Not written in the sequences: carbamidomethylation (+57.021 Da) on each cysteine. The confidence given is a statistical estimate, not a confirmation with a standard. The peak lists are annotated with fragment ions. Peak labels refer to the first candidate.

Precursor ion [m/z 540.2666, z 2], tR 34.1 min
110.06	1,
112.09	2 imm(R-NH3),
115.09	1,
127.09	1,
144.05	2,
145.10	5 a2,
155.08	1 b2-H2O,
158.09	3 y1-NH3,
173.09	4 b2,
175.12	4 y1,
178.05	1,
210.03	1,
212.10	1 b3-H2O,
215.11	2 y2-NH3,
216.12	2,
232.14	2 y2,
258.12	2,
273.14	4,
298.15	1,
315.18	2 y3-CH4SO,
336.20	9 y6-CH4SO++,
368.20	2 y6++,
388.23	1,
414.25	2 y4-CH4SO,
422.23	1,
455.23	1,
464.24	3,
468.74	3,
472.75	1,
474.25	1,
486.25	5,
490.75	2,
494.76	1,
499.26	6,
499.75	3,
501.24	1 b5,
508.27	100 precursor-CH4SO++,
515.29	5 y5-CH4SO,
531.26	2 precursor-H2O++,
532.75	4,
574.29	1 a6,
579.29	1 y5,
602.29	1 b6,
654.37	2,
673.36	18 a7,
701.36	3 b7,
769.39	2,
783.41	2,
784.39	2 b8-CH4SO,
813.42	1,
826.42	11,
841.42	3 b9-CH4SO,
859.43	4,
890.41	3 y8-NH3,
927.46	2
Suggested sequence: ATGDRTVM[Oxidation]GR - 90%
Mods: oxidation on M8
Formula: C41H74N16O16S
Monoisotopic mass: 1078.5189 Da
Precursor mass error: -0.3 ppm
Intensity explained: 71%
Termini: one end was not made by the enzyme
Stretches of unproven order: A1-T2, G3-D4

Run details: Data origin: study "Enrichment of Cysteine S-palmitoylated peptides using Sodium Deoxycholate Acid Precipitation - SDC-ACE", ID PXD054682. Organisms in this study: Acyrthosiphon pisum and Mus musculus. Experimental condition: material: tissue membrane protein fraction (pooled TMT mix of six tissues); tmt channels: kidney, heart, brain, liver, brown adipose tissue, white adipose tissue (2 replicates each), tissue mixture; extract: SDC-ACE enriched de-palmitoylated peptides; method: TMTpro labelling, high pH RP fractionation, Orbitrap Exploris 480, HCD; fraction: high pH fraction 03. Digestion: trypsin. Tandem mass spectra were obtained by HCD.